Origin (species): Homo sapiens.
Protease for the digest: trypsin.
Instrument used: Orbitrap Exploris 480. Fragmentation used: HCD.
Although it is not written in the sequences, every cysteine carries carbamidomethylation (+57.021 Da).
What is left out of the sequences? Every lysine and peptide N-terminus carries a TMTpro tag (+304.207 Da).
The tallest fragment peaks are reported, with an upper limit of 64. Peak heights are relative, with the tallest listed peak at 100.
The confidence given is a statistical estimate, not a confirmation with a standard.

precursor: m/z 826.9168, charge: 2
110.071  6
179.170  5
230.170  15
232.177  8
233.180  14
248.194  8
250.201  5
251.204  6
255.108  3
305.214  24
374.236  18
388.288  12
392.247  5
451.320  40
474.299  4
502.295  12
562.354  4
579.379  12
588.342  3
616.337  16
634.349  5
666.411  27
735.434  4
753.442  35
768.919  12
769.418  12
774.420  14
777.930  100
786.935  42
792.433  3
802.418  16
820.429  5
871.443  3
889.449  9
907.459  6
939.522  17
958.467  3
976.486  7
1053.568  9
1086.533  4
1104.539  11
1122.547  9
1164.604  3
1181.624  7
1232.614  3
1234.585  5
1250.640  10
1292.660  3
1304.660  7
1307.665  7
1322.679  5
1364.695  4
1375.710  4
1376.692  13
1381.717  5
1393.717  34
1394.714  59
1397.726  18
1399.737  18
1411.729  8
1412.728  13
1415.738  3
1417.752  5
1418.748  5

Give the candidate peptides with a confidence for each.
S[+79.9663]QNWSSQK
Confidence: 0.99

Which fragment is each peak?
y1 at 451.320, y2 at 579.379, y3 at 666.411, y4 at 753.442, y5 at 939.522, y6 at 1053.568, y7 at 1181.624, y2-17 at 562.354, y4-18 at 735.434, y7-17 at 1164.604, b2-98 at 502.295, b3-98 at 616.337, b4-98 at 802.418, b5-98 at 889.449, b6-98 at 976.486, b7-98 at 1104.539, precursor-98(2+) at 777.930, tag ion at 305.214

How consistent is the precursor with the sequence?
The calculated value is m/z 826.9181, and the resulting error is -1.6 ppm.